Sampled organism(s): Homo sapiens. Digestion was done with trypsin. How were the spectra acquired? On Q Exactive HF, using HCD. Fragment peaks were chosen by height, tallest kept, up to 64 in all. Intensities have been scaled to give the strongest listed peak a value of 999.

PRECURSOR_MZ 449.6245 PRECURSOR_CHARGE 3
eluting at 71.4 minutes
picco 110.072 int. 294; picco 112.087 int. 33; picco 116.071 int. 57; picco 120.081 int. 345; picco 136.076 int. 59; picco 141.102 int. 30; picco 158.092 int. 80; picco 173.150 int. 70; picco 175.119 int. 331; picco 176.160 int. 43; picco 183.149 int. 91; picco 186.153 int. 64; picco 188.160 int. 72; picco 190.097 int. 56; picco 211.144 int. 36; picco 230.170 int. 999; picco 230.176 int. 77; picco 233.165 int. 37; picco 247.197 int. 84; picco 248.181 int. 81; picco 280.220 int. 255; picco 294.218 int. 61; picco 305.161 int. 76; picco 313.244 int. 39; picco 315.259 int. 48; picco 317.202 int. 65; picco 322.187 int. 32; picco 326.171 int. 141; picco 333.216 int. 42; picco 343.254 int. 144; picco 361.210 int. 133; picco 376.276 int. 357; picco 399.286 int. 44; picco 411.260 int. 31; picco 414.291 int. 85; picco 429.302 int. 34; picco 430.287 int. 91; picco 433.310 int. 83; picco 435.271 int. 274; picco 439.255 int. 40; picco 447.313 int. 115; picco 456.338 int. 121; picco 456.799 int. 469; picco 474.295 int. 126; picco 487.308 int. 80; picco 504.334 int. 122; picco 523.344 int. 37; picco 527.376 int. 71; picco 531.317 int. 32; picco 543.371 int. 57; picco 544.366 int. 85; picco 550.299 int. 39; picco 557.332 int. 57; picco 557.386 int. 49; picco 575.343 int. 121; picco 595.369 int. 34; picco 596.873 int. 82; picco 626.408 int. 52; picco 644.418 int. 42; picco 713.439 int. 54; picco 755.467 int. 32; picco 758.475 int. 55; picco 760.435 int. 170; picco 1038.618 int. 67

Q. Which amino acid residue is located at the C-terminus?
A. That is arginine (R).

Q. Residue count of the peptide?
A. It has 7 residues.

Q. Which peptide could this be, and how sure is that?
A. [TMT6plex]-K[TMT6plex]PLDLFR [firm, 98%]

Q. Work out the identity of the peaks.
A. 112.087 = Imm-R-NH3; 120.081 = Imm-F; 158.092 = y1-NH3; 175.119 = y1; 230.170 = cleaved tag; 294.218 = b1++; 305.161 = y2-NH3; 322.187 = y2; 326.171 = int. PLD; 399.286 = b3++; 435.271 = y3; 439.255 = int. PLDL; 456.799 = b4++; 504.334 = b5-H2O++; 550.299 = y4; 760.435 = y6